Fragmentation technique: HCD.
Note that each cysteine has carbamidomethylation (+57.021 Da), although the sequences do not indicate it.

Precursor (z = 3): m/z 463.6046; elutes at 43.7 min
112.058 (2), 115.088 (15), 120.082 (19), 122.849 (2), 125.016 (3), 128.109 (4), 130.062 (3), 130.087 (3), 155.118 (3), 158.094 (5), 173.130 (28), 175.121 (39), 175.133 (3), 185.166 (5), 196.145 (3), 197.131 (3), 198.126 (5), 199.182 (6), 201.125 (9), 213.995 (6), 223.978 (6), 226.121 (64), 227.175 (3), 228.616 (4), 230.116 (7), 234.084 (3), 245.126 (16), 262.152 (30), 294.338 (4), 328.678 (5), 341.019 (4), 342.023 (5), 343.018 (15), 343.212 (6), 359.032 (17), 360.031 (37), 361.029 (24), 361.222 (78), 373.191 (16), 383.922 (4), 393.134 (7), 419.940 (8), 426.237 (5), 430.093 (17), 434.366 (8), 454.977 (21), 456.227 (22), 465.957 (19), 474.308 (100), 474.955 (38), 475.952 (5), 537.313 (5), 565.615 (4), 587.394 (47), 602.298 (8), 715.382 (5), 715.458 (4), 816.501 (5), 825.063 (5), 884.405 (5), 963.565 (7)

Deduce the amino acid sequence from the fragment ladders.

Since the precursor at m/z 463.6046 has charge 3+, its neutral mass is 1387.792 Da.

y ladder from the C-terminus, baseline water + proton = 19.018:
y1 175.121: +156.103 = R
y2 262.152: +87.031 = S
y3 361.222: +99.070 = V
y4 474.308: +113.086 = L/I
y5 587.394: +113.086 = L/I
y6 715.458: +128.064 = Q
y7 816.501: +101.043 = T
y8 963.565: +147.064 = F
Subtracting the last y ion from MH+: 425.23 = an unresolved gap

b series, N-terminal residue first, counted from a proton (1.007):
b2 201.125: +200.118 = perhaps L/I + S, or T + V (order unknown)
b4 426.237: +225.112 = perhaps P + Q (order unknown)

From these steps alone: [200.118][225.112]FTQLLVSR. L stands for leucine or isoleucine, which have the same mass.

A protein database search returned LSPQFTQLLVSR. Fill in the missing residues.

LS weighs 200.116, for the gap of 200.118.
PQ weighs 225.111, for the gap of 225.112.
Total: 1387.782 Da calculated, 1387.792 Da from the precursor.

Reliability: 99%
Peak assignments: 120.082 immonium F | 158.094 y1-NH3 | 173.130 a2 | 175.121 y1 | 198.126 int PQ-CO | 201.125 b2 | 226.121 int PQ | 230.116 int TQ | 245.126 y2-NH3 | 262.152 y2 | 343.212 y3-H2O | 361.222 y3 | 373.191 int PQF | 426.237 b4 | 474.308 y4 | 537.313 y9-H2O++ | 587.394 y5 | 602.298 int PQFTQ | 715.382 int PQFTQL | 715.458 y6 | 816.501 y7 | 963.565 y8